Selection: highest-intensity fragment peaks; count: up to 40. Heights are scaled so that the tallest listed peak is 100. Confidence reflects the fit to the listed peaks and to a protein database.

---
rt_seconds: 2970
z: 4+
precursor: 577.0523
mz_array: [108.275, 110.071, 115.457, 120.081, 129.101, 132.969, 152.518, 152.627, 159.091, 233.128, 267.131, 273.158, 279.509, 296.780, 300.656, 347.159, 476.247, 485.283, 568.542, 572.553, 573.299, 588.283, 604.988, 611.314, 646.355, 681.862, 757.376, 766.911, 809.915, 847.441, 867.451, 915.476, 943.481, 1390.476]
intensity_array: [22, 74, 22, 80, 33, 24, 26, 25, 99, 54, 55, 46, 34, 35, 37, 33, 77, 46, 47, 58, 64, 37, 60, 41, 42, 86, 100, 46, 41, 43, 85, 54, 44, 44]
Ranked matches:
#1 KPYSPPSWASHLRPLPSHTF, 90%
Formula: C109H157N29O27
Precursor error: -0.1 ppm
Explained intensity: 53%
Backbone bonds with an ion: 7 of 19
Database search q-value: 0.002
Neutral mass: 2304.180 Da
Order not fixed by the main ion series: K1-S4, P6-S7, S10-L15, P16-H18, T19-F20
Annotation:
- b7, 757.376
- immonium W, 159.091
- y12²⁺, 681.862
- immonium F, 120.081
- b4, 476.247
- immonium H, 110.071
- b5, 573.299
- precursor-H2O⁴⁺, 572.553
- y2, 267.131
- y16²⁺, 915.476
- b8, 943.481
- y11²⁺, 646.355
- y14-NH3²⁺, 809.915
- y5, 588.283

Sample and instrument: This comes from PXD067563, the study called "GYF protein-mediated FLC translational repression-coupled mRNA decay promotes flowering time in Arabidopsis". Sample from Arabidopsis thaliana. Seedling protein extract pulled down with GFP-Trap agarose, on-bead trypsin digestion, C18 ZipTip desalting, LC-MS/MS on Orbitrap Eclipse. The sample: material: seedlings; time: 1 week old; genotype: gyf-1 complemented with pGYF1-GYF1-GFP; treatment: GFP-Trap pull-down; extract: GFP-Trap immunoprecipitate, on-bead digest. The peptides come from proteins digested with trypsin. Spectra from Orbitrap Eclipse, fragmentation method HCD.